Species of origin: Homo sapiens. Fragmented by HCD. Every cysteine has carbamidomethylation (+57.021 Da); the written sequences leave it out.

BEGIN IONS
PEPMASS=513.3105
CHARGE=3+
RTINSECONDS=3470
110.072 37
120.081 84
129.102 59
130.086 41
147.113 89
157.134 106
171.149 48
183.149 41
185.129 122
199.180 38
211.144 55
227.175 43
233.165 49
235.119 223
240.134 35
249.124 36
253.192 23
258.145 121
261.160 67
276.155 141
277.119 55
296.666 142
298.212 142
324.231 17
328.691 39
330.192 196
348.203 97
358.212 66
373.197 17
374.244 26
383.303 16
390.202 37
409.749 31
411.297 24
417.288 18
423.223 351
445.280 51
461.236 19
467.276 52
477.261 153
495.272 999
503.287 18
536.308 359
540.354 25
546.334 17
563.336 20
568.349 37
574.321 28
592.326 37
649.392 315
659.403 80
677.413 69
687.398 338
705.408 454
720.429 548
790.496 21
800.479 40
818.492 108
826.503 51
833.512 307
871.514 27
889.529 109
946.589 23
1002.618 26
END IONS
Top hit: HPLFPLLALLFEK [60%]; else HPLFPLLALIFEK [35%]
Observed mass: 1536.910 Da
Fragment matches, taking the likeliest candidate:
147.113,y1
276.155,y2
423.223,y3
536.308,y4
649.392,y5
720.429,y6
833.512,y7
946.589,y8
235.119,b2
348.203,b3
495.272,b4
592.326,b5
296.666,b5^2
705.408,b6
818.492,b7
409.749,b7^2
889.529,b8
1002.618,b9
129.102,y1-18
130.086,y1-17
258.145,y2-18
330.192,b3-18
477.261,b4-18
687.398,b6-18
800.479,b7-18
871.514,b8-18
467.276,a4
677.413,a6
790.496,a7
157.134,internal LA-28
183.149,internal PL-28
185.129,internal LA
199.180,internal LL-28
211.144,internal PL
227.175,internal LL
233.165,internal LF-28
249.124,internal FE-28
261.160,internal LF
277.119,internal FE
298.212,internal LLA
324.231,internal PLL
358.212,internal PLF
374.244,internal LLF
390.202,internal LFE
411.297,internal LLAL
445.280,internal ALLF
503.287,internal LLFE
568.349,internal PLFPL
110.072,Imm-H
120.081,Imm-F